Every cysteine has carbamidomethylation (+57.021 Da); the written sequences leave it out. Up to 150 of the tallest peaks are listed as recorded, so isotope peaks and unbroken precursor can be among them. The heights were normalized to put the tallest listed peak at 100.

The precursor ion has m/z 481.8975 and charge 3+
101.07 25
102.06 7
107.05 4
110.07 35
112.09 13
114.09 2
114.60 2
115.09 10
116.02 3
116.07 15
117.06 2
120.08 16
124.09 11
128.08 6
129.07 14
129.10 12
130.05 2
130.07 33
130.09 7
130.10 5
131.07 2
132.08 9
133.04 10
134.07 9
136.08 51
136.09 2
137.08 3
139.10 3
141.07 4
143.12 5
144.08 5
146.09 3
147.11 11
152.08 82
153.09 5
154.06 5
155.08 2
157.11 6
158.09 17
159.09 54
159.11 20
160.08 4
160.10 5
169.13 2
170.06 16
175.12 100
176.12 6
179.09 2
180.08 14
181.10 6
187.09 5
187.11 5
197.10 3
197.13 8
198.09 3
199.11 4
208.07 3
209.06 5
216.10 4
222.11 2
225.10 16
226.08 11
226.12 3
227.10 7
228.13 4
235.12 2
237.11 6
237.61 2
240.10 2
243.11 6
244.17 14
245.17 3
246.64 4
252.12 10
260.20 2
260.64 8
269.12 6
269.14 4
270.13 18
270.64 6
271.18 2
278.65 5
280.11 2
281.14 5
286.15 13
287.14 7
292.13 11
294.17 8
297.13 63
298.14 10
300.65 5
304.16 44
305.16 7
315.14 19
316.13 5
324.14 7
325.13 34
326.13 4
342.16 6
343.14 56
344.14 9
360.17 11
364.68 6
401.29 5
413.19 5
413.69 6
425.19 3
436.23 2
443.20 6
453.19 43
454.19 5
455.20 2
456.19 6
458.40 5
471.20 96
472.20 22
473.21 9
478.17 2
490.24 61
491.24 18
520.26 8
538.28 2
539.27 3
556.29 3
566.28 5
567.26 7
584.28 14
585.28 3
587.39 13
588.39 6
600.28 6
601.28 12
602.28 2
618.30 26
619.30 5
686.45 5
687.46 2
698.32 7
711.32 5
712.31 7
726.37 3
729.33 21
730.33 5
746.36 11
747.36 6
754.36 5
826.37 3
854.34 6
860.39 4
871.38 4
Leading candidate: [Acetyl]-HYQINQQWER - very high, 99%
Mods: acetylation on the N-terminus
Elemental formula: C64H90N20O19
Share of listed intensity explained: 62%
Bond coverage: 9 of 9
From protein: Fibronectin (FN1, P02751)
Residues the ladder does not order: none
Fragment assignments: 175.12 [y1]; 471.20 [b3]; 152.08 [a1]; 490.24 [y3]; 343.14 [b2]; 159.09 [W immonium]; 136.08 [Y immonium]; 304.16 [y2]; 453.19 [b3-H2O]; 110.07 [H immonium]; 325.13 [b2-H2O]; 618.30 [y4]; 101.07 [Q immonium]; 472.20 [b3 M+1]; 729.33 [y5-NH3]; 315.14 [a2]; 491.24 [y3 M+1]; 158.09 [y1-NH3]; 584.28 [b4]; 180.08 [b1]; 112.09 [R-NH3 immonium]; 286.15 [y2-H2O]; 601.28 [y4-NH3]; 746.36 [y5]; 292.13 [internal-YQ]; 473.21 [b3 M+2]; 344.14 [b2 M+1]; 698.32 [b5]; 287.14 [y2-NH3]; 102.06 [E immonium]; 305.16 [y2 M+1]; 567.26 [b4-NH3]; 600.28 [y4-H2O]; 747.36 [y5 M+1]; 243.11 [internal-NQ]; 157.11 [y1-H2O]; 443.20 [a3]; 364.68 [y5-H2O²⁺]; 176.12 [y1 M+1]; 237.11 [y3-NH3²⁺]; 454.19 [b3-H2O M+1]; 566.28 [b4-H2O]; 619.30 [y4 M+1]; 730.33 [y5-NH3 M+1]; 300.65 [y4-H2O²⁺]; 153.09 [a1 M+1]; 316.13 [internal-WE]; 160.10 [W immonium M+1]; 326.13 [b2-H2O M+1]; 228.13 [internal-IN]; 585.28 [b4 M+1]; 137.08 [Y immonium M+1]; 556.29 [a4]; 602.28 [y4-NH3 M+1]; 237.61 [y3-NH3²⁺ M+1]

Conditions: The sample derives from Homo sapiens. The sample: health: Merkel cell carcinoma; material: extracellular vesicles (exosomes) from cell culture; strain: MCC13. Proteins were digested with trypsin. Fragmentation used: HCD.